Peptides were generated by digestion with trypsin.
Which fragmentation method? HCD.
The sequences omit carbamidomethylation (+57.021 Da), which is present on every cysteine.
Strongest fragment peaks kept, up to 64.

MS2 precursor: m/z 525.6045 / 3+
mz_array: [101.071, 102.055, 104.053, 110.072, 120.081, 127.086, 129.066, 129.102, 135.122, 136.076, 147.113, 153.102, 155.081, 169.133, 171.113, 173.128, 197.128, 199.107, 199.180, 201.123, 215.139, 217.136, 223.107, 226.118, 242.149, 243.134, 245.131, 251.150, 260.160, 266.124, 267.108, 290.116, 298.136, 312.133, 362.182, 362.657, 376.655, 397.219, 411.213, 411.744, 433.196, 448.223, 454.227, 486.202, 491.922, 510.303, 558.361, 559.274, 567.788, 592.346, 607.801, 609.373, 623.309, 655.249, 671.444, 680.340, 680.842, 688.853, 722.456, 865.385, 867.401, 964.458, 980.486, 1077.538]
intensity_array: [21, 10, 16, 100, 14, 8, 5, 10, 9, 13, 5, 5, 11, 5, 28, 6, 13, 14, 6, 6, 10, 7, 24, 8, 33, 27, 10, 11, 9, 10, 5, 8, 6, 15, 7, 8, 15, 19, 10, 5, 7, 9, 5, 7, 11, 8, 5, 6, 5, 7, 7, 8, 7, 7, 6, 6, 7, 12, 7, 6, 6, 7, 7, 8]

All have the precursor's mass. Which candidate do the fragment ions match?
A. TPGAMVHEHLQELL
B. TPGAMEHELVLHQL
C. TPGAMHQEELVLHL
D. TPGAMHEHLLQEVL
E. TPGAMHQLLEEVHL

Final answer: B, TPGAMEHELVLHQL.

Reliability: secure
Fragment assignments: Q immonium (101.07) | E immonium (102.06) | M immonium (104.05) | H immonium (110.07) | a2 (171.11) | b2 (199.11) | internal PGA (226.12) | y2-H2O (242.15) | y2-NH3 (243.13) | y2 (260.16) | b7++ (362.66) | y3 (397.22) | internal PGAME (486.20) | y13+++ (491.92) | y4 (510.30) | y5-NH3 (592.35) | y5 (609.37) | y12-NH3++ (680.34) | y12-NH3++ isotope (680.84) | y12++ (688.85) | y6 (722.46)